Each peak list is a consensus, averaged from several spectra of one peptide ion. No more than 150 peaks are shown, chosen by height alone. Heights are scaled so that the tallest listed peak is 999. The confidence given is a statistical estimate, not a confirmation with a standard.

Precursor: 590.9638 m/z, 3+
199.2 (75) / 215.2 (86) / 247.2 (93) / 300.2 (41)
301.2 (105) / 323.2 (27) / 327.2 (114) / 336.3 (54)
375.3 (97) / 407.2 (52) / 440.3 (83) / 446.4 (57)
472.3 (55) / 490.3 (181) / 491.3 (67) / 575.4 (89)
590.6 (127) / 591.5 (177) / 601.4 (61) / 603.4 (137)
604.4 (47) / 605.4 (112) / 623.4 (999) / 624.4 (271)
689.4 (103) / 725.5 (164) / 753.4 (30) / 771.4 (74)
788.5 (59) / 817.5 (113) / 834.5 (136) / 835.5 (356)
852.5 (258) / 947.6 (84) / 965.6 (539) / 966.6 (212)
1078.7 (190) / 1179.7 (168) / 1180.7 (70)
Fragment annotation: 623.4 [y6], 852.5 [y8], 965.6 [y9], 1078.7 [y10], 1179.7 [y11], 472.3 [y13(3+)], 301.2 [b3], 215.2 [b5(2+)], 605.4 [y6-18], 834.5 [y8-18], 835.5 [y8-17], 947.6 [y9-18], 788.5 [b8-18], 624.4 [y6 isotope], 966.6 [y9 isotope], 1180.7 [y11 isotope]
Matches:
#1 GQDGAYTILQTPAGHNK: 90%
Mods: none
Calculated monoisotopic mass: 1769.8697 Da
Share of listed intensity explained: 64%

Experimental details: The sample was prepared from Zea mays. Fragmentation technique: HCD. The fragment scans are low resolution (about ±0.5 m/z).